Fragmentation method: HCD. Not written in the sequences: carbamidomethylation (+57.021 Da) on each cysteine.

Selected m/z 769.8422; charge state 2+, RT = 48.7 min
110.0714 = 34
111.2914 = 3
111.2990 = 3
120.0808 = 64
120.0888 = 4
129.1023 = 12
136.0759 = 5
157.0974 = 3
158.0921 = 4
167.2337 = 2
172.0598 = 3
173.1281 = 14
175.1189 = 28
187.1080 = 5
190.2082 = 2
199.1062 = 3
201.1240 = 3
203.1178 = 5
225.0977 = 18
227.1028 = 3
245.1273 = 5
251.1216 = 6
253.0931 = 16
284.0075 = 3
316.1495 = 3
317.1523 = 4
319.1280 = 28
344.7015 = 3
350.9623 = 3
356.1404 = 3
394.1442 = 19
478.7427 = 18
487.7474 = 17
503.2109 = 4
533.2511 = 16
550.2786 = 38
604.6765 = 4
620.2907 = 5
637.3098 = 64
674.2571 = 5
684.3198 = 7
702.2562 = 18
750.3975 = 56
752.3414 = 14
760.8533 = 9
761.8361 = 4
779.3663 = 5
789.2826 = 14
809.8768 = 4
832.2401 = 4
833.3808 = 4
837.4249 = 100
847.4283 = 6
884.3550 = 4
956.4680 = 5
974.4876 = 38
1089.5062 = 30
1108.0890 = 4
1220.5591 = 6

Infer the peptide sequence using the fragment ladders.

Precursor m/z 769.8422 at 2+ works out to 1537.670 Da neutral mass.

Reading the y ions from the C-terminus, with water plus a proton (19.018) as the start:
y1 175.1189: +156.1011 = R
y(n) 550.2786: +375.1597 = residues left unassigned
y(n) 637.3098: +87.0312 = S
y(n) 750.3975: +113.0877 = L/I
y(n) 837.4249: +87.0274 = S
y(n) 974.4876: +137.0627 = H
y(n) 1089.5062: +115.0186 = D
y(n) 1220.5591: +131.0529 = M
The last y ion falls 318.12 short of MH+, which corresponds to residues left unassigned

b ladder, starting at 1.007 for a proton, read from the N-terminus:
b(n) 172.0598: +171.0525 = perhaps G + N (order unknown)
b(n) 319.1280: +147.0682 = F
b(n) 702.2562: +383.1282 = residues left unassigned
b(n) 789.2826: +87.0264 = S

Result: [171.0525]FMDHSLS[375.1597]R, incomplete where a mass is shown. I and L are not distinguished.

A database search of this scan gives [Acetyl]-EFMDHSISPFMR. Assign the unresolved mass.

171.0525: [Acetyl]-E, 171.053 by calculation
375.1597: PFM, 375.162 by calculation
Peptide mass: 1537.669 Da (calculated).

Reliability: 99%
Peaks accounted for:
110.0714: H immonium
120.0808: F immonium
158.0921: y(1)-NH3
172.0598: b(1)
173.1281: internal SI-CO
175.1189: y(1)
201.1240: internal SI
225.0977: internal HS
245.1273: internal PF
253.0931: internal DH
319.1280: b(2)
394.1442: internal FMD
478.7427: y(8)-H2O++
487.7474: y(8)++
533.2511: y(4)-NH3
550.2786: y(4)
620.2907: y(5)-NH3
637.3098: y(5)
674.2571: a(5)
684.3198: y(11)++
702.2562: b(5)
750.3975: y(6)
789.2826: b(6)
837.4249: y(7)
884.3550: b(7)-H2O
956.4680: y(8)-H2O
974.4876: y(8)
1089.5062: y(9)
1220.5591: y(10)